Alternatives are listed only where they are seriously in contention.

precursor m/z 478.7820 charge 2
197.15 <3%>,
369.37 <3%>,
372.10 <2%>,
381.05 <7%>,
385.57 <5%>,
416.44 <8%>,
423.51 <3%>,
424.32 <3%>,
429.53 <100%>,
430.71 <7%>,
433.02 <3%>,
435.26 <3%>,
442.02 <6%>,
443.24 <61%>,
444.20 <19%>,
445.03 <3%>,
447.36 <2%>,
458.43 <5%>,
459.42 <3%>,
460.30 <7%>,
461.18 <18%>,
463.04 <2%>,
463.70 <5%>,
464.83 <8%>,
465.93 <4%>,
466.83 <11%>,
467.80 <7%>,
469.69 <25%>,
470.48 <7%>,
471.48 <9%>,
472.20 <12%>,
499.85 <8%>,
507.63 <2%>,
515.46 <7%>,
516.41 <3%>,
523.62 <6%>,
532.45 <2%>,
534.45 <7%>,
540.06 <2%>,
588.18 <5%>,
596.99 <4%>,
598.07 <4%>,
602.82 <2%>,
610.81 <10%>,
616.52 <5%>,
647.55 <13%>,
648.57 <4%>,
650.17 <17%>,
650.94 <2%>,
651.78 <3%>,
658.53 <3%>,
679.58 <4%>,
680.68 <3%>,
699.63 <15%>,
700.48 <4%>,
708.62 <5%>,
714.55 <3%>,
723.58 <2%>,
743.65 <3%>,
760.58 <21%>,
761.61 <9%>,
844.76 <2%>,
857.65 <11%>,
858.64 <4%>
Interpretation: VPILNWSK
Estimated probability: 90%
Formula: C46H73N11O11
Monoisotopic mass: 955.5491 Da
Precursor mass error: +0.4 ppm
Intensity explained: 37%
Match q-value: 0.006
Observed mass: 955.549 Da
Order not shown by the fragments: N5-W6, S7-K8
Ion assignments: 429.53: y7++; 469.69: prec-H2O++; 760.58: y6+; 647.55: y5+; 857.65: y7+; 761.61: y6+ isotope; 534.45: y4+; 648.57: y5+ isotope; 858.64: y7+ isotope; 197.15: b2+; 423.51: b4+; 723.58: b6+

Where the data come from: In terms of species, the sample is from Selaginella moellendorffii. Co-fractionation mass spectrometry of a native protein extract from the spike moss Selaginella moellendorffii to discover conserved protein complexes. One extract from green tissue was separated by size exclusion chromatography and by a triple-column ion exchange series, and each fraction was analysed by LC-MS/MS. Recorded for this sample: run type: fraction series; material: green tissue; extract: native protein extract, size exclusion chromatography; fraction: SEC fraction 06. The sample was digested using trypsin. Spectra from Orbitrap Fusion Lumos. Fragments were measured at unit resolution, so match them within 0.5 m/z.